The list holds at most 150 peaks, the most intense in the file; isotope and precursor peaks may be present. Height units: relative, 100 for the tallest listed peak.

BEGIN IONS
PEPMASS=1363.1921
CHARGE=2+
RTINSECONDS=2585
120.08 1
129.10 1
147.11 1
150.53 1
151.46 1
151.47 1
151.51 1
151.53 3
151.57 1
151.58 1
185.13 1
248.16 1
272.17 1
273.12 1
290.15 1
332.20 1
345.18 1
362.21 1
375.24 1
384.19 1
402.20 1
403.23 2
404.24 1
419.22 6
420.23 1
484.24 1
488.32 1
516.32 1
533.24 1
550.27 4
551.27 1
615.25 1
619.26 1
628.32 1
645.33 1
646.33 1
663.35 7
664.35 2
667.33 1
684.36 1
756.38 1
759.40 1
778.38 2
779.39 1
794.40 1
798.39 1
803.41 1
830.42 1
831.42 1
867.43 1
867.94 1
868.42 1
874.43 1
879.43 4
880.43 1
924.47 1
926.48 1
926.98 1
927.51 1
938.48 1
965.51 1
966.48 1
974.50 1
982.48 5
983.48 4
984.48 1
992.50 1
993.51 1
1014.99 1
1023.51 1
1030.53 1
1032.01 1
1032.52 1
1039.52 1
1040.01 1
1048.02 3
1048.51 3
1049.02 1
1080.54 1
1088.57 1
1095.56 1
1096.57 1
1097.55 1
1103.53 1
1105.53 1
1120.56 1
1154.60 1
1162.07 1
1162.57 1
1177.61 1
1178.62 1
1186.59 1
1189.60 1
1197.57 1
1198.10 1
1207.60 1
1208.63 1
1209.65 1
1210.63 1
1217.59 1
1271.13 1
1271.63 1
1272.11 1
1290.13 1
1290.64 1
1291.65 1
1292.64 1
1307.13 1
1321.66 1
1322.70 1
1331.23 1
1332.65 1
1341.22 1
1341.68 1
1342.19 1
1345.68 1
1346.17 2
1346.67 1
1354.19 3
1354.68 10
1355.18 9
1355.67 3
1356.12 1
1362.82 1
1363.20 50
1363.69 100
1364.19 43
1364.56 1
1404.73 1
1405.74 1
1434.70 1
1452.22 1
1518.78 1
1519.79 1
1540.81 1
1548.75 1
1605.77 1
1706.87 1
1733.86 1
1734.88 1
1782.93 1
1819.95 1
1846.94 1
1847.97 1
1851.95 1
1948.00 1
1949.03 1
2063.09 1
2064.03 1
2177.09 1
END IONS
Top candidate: LAFAIDQDRFNLNSQITDLMGNTK
Probability correct: 0.99
Lower-ranked matches: n/a
Modified residues: none
Elemental formula: C118H189N33O39S
Calculated monoisotopic mass: 2724.3541 Da
Share of listed intensity explained: 84%
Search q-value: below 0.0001
Protein match: Putative outer membrane protein (Celly_1932, F0RD54)
Position in protein: 363-386
Species: Cellulophaga lytica
Measured neutral mass: 2724.370 Da
Assignments: 147.11 [y1], 248.16 [y2], 362.21 [y3], 419.22 [y4], 550.27 [y5], 663.35 [y6], 778.38 [y7], 879.43 [y8], 992.50 [y9], 1120.56 [y10], 1207.60 [y11], 1321.66 [y12], 1548.75 [y14], 1851.95 [y16], 926.48 [y16++], 1048.02 [y18++], 1105.53 [y19++], 1162.07 [y20++], 1271.13 [y22++], 185.13 [b2], 332.20 [b3], 403.23 [b4], 516.32 [b5], 759.40 [b7], 874.43 [b8], 1030.53 [b9], 1177.61 [b10], 1291.65 [b11], 1404.73 [b12], 1518.78 [b13], 803.41 [b14++], 1733.86 [b15], 867.43 [b15++], 1846.94 [b16], 1948.00 [b17], 974.50 [b17++], 1032.01 [b18++], 1088.57 [b19++], 1290.13 [b23++], 129.10 [y1-H2O], 345.18 [y3-NH3], 402.20 [y4-NH3], 533.24 [y5-NH3], 645.33 [y6-H2O], 646.33 [y6-NH3], 1103.53 [y10-NH3], 1189.60 [y11-H2O], 1039.52 [y18-NH3++], 794.40 [b14-H2O++], 965.51 [b17-H2O++], 1023.51 [b18-NH3++], 375.24 [a4], 488.32 [a5], 1354.19 [precursor-H2O++], 1354.68 [precursor-NH3++], 1363.20 [precursor++], 290.15 [internal-AFA], 120.08 [imm(F)], 404.24 [b4 isotope], 420.23 [y4 isotope], 551.27 [y5 isotope], 664.35 [y6 isotope], 779.39 [y7 isotope], 880.43 [y8 isotope], 926.98 [y16++ isotope], 993.51 [y9 isotope], 1040.01 [y18-NH3++ isotope], 1048.51 [y18++ isotope], 1049.02 [y18++ 2nd isotope], 1162.57 [y20++ isotope], 1178.62 [b10 isotope], 1271.63 [y22++ isotope], 1292.64 [b11 isotope], 1355.18 [precursor-NH3++ isotope], 1355.67 [precursor-NH3++ 2nd isotope], 1363.69 [precursor++ isotope], 1364.19 [precursor++ 2nd isotope], 1405.74 [b12 isotope], 1519.79 [b13 isotope], 1734.88 [b15 isotope]
Another precursor seems to contribute: ATESISLQINQSMILLPEQPMQPR, charge 2, m/z 1362.72; its peaks: 272.17 [y2], 628.32 [y5], 756.38 [y6], 830.42 [b8], 982.48 [y8], 1095.56 [y9]

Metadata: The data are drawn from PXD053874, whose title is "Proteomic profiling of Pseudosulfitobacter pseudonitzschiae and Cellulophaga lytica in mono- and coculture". Species in the dataset: Cellulophaga lytica and Pseudosulfitobacter pseudonitzschiae. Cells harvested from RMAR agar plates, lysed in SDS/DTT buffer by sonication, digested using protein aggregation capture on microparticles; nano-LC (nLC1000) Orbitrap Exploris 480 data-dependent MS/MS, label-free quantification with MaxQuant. Experimental condition: material: cells from agar colonies; medium: RMAR agar (1.2% agar). Digestion enzyme: trypsin. Mass spectrometer Orbitrap Exploris 480, fragmentation HCD.